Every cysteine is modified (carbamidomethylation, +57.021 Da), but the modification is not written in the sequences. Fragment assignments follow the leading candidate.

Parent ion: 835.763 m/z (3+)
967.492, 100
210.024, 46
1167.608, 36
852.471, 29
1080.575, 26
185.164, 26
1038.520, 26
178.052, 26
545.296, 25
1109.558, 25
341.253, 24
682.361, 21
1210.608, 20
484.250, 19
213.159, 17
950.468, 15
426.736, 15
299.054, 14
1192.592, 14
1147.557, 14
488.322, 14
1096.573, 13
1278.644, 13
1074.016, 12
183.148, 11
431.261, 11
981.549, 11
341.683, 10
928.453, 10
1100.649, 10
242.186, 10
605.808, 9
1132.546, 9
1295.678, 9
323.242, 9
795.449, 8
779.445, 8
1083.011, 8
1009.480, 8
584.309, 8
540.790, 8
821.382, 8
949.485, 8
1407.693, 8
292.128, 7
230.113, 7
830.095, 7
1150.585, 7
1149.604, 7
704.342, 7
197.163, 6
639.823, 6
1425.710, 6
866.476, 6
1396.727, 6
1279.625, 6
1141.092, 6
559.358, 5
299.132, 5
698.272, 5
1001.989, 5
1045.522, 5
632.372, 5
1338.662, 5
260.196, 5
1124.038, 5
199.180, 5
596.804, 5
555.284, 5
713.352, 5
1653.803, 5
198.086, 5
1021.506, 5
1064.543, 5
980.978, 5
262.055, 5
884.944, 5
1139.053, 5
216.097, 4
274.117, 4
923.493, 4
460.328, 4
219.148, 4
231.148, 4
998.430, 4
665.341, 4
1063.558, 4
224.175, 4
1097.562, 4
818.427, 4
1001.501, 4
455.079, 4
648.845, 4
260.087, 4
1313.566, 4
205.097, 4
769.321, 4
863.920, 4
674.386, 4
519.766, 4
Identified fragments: 185.164 -> internal LV-CO, 198.086 -> internal QS-H2O, 205.097 -> internal FG, 213.159 -> internal LV, 216.097 -> internal QS, 224.175 -> b2-H2O, 230.113 -> internal TQ, 242.186 -> b2, 260.087 -> internal SGD, 260.196 -> y2, 274.117 -> internal FGS-H2O, 292.128 -> internal FGS, 323.242 -> b3-H2O, 341.253 -> b3, 341.683 -> y6^2, 426.736 -> y8^2, 431.261 -> y4, 460.328 -> a4, 484.250 -> y9^2, 488.322 -> b4, 519.766 -> b10^2, 540.790 -> y10^2, 545.296 -> y5, 555.284 -> b11^2, 584.309 -> y11^2, 596.804 -> b12-H2O^2, 605.808 -> b12^2, 632.372 -> b6, 639.823 -> y12-NH3^2, 665.341 -> y6-NH3, 682.361 -> y6, 704.342 -> b14-H2O^2, 713.352 -> b14^2, 779.445 -> b7, 795.449 -> y7, 830.095 -> prec-NH3^3, 852.471 -> y8, 863.920 -> y17^2, 866.476 -> b8, 923.493 -> b9, 928.453 -> y18-H2O^2, 950.468 -> y9-NH3, 967.492 -> y9, 980.978 -> b19^2, 1009.480 -> y20^2, 1021.506 -> b10-NH3, 1038.520 -> b10, 1063.558 -> y10-NH3, 1074.016 -> y21-H2O^2, 1080.575 -> y10, 1083.011 -> y21^2, 1109.558 -> b11, 1124.038 -> y22-NH3^2, 1132.546 -> y22^2, 1149.604 -> y11-H2O, 1150.585 -> y11-NH3, 1167.608 -> y11, 1192.592 -> b12-H2O, 1210.608 -> b12, 1278.644 -> y12-NH3, 1295.678 -> y12, 1338.662 -> b13, 1396.727 -> y13, 1407.693 -> b14-H2O, 1425.710 -> b14, 1653.803 -> b16
Candidate: KLVFGSFSGDATQSLN(deam)GLHNGNLK
ID confidence: 99%
Mods: deamidation on N16
Calculated monoisotopic mass: 2504.2660 Da
Bonds covered: 19 of 23
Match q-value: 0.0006
Stretches of unproven order: K1-L2, G5-S6, G21-N22, L23-K24

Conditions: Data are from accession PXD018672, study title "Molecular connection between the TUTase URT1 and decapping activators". Derived from Arabidopsis thaliana. The enzyme used for digestion was trypsin.